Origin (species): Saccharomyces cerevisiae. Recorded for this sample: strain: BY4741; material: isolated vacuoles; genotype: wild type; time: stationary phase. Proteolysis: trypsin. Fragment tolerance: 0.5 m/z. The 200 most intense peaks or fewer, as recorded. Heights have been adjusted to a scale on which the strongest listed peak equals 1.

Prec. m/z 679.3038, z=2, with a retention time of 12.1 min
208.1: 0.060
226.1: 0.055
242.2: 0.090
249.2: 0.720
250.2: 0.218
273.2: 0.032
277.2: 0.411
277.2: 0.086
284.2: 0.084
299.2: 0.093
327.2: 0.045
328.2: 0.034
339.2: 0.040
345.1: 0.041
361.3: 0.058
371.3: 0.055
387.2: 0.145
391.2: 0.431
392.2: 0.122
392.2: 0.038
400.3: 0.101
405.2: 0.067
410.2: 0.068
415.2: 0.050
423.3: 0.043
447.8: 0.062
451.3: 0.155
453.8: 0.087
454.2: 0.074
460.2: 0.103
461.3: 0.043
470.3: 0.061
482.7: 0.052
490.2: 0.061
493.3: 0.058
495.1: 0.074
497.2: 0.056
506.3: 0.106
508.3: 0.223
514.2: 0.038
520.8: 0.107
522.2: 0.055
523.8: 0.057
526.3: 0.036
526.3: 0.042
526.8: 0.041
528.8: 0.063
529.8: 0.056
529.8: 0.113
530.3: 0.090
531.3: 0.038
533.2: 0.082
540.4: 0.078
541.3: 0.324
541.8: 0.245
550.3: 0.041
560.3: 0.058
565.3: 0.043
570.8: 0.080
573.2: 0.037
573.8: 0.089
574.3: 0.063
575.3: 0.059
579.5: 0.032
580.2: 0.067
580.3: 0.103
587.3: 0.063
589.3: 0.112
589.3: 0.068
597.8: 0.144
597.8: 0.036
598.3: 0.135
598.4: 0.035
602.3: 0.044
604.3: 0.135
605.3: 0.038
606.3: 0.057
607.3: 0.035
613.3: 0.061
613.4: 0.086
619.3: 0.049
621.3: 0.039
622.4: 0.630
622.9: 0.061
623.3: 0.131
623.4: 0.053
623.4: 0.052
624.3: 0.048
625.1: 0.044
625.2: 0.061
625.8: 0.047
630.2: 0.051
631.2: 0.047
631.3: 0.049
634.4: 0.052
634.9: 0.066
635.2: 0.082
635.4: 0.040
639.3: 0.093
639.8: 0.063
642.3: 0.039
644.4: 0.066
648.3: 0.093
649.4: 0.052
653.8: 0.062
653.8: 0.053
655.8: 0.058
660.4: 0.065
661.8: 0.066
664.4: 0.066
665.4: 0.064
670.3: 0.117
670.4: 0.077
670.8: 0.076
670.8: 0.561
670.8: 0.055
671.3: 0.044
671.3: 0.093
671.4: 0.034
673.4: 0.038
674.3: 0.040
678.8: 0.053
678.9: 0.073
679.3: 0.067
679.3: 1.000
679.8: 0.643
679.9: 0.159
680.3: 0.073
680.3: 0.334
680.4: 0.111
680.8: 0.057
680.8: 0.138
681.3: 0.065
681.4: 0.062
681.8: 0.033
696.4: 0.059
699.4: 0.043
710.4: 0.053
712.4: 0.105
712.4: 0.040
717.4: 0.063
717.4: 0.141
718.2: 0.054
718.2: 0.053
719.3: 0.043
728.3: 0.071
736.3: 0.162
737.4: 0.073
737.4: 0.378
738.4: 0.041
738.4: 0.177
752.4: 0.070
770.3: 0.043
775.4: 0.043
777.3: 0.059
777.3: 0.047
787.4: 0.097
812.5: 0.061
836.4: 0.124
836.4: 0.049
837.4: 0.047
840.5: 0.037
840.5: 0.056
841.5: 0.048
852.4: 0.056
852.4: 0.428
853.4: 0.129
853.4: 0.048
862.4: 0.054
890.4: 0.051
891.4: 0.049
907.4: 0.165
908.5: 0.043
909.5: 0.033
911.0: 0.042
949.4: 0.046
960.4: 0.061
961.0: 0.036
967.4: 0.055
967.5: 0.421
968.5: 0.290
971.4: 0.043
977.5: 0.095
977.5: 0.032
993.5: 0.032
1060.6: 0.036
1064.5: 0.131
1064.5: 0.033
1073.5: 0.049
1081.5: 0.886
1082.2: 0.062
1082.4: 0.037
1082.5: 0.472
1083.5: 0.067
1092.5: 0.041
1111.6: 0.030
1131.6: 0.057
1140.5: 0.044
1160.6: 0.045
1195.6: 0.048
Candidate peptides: {"YLNDDDNGYIR": 0.99}
Modifications: none
Calculated monoisotopic mass: 1356.5946 Da
Share of listed intensity explained: 33%
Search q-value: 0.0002
Neutral mass: 1356.593 Da
Order not fixed by the main ion series: Y9-R11
Labelled peaks:
- 249.2: a2+
- 277.2: b2+
- 391.2: b3+
- 392.2: b3+ M+1
- 451.3: y3+
- 506.3: b4+
- 508.3: y4+
- 541.3: y9++
- 597.8: y10++
- 604.3: b5-NH3+
- 621.3: b5+
- 622.4: y5+
- 670.3: precursor-H2O++
- 736.3: b6+
- 737.4: y6+
- 738.4: y6+ M+1
- 852.4: y7+
- 853.4: y7+ M+1
- 890.4: b8-NH3+
- 907.4: b8+
- 908.5: b8+ M+1
- 949.4: y8-H2O+
- 967.5: y8+
- 968.5: y8+ M+1
- 1064.5: y9-NH3+
- 1081.5: y9+